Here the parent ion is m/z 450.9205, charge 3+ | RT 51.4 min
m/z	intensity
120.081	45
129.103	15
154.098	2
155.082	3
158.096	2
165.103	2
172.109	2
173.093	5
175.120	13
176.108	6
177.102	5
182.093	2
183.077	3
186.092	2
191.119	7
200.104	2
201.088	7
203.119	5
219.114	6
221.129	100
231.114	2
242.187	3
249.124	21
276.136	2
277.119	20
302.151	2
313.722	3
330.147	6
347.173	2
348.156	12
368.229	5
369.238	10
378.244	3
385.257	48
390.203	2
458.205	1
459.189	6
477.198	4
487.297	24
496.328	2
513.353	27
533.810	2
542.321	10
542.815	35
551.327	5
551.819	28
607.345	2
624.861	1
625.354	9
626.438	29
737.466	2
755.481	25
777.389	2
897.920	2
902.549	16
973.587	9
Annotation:
175.12	y1 +R
385.26	y3 +PL
513.35	y4 +K
626.44	y5 +L
313.72	y5^2
755.48	y6 +E
378.24	y6^2
902.55	y7 +F
973.59	y8 +A
487.30	y8^2
551.82	y9^2 +Q[Deamidated]
625.35	y10^2 +F
249.12	b2 +TF
368.23	y3-NH3
496.33	y4-NH3
737.47	y6-H2O
369.24	y6-H2O^2
542.82	y9-H2O^2
231.11	b2-H2O
221.13	a2
173.09	internal Q[Deamidated]A-CO
191.12	internal AF-CO
201.09	internal Q[Deamidated]A
219.11	internal AF
242.19	internal LK
277.12	internal FQ[Deamidated]
348.16	internal FQ[Deamidated]A
390.20	internal FEL
477.20	internal Q[Deamidated]AFE
120.08	immonium F
Match: TFQ[Deamidated]AFELKPLR
Confidence: near certain, 99%
Formula: C64H99N15O17
Intensity explained: 85%
From protein: Zinc finger C3H1 domain-containing protein (ZFC3H1, O60293)
Residues: 295-305

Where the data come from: The sample originates from Homo sapiens. Protein cleavage by trypsin. Fragmentation mode: HCD.